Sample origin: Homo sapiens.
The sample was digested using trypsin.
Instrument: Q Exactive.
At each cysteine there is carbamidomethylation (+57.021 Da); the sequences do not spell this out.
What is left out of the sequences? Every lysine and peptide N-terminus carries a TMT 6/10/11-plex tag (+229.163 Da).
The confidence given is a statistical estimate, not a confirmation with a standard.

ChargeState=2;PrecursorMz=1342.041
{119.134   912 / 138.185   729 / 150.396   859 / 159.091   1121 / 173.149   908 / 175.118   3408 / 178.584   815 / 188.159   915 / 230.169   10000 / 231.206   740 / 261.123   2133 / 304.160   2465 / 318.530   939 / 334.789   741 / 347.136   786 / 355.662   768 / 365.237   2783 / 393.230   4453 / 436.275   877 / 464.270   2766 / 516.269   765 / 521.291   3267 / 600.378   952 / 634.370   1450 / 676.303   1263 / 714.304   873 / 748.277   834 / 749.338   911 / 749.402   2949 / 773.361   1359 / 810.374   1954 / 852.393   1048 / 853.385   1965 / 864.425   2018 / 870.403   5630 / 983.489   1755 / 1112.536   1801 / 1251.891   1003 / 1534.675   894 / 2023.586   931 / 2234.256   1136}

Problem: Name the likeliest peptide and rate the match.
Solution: YAGLDDT[+79.9663]DS[+79.9663]EDELPPGWEER
Probability: 0.99

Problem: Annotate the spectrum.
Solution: y1 175.118 | y2 304.160 | y5 676.303 | y6 773.361 | y7 870.403 | y8 983.489 | y9 1112.536 | b1 393.230 | b2 464.270 | b3 521.291 | b4 634.370 | b5 749.402 | b6 864.425 | y7-H2O 852.393 | y7-NH3 853.385 | a1 365.237 | a2 436.275 | immonium W 159.091 | tag ion 230.169